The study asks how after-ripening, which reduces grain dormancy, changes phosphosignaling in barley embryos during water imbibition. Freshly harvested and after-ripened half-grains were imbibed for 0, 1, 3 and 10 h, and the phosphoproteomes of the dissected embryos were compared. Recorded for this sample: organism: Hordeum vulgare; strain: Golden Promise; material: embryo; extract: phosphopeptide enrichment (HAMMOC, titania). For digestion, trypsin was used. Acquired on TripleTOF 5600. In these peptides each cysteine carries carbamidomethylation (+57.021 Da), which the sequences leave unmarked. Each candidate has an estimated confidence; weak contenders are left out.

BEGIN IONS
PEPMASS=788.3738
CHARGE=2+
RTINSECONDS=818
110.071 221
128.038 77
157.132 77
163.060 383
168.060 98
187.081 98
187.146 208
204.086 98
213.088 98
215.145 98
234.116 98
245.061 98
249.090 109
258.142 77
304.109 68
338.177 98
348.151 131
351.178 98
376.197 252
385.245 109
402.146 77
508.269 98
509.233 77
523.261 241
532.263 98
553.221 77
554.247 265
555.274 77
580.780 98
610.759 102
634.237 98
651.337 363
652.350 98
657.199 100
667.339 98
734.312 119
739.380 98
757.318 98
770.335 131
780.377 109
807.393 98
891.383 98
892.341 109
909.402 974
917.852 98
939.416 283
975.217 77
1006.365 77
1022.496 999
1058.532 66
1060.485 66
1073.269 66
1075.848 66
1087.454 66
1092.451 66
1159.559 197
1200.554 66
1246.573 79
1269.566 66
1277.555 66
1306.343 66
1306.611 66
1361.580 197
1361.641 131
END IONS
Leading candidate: TLDSHIEEQFSGGR
How sure: medium
Other candidates: TLDSHIEEQFGSGR [very low]
Fragment assignments for the leading candidate: 110.071 = imm. H, 187.146 = a_2, 376.197 = y_4, 509.233 = internal HIEE, 523.261 = y_5, 554.247 = b_5, 667.339 = b_6, 780.377 = y_7, 891.383 = y_8-H2O, 909.402 = y_8, 1022.496 = y_9, 1159.559 = y_10, 1200.554 = b_10, 1246.573 = y_11, 1269.566 = b_11-H2O